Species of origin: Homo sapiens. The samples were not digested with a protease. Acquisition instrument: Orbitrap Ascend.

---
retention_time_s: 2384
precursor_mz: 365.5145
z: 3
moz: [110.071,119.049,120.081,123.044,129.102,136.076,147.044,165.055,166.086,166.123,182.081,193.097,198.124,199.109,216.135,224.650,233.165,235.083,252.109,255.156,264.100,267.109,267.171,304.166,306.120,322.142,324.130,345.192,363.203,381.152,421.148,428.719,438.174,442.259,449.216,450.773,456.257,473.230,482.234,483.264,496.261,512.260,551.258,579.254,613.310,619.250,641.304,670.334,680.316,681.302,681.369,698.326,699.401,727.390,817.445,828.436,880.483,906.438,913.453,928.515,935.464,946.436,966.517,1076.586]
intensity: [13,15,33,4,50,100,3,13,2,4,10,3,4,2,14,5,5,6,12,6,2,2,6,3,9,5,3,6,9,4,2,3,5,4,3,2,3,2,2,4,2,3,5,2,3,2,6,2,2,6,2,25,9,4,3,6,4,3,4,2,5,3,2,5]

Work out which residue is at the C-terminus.
Y = tyrosine.

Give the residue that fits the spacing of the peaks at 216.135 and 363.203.
The gap is 147.068, which matches phenylalanine (F), residue mass 147.068.

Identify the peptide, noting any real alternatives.
SKFLNHEGY [0.99]

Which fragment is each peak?
110.071 is imm H; 120.081 is imm F; 136.076 is imm Y; 182.081 is y1; 198.124 is b2-H2O; 199.109 is b2-NH3; 216.135 is b2; 252.109 is internal NH; 267.109 is internal HE; 306.120 is internal HEG-H2O; 324.130 is internal HEG; 345.192 is b3-H2O; 363.203 is b3; 381.152 is internal NHE; 428.719 is b7^2; 438.174 is internal NHEG; 512.260 is internal FLNH; 619.250 is y5; 727.390 is b6; 913.453 is b8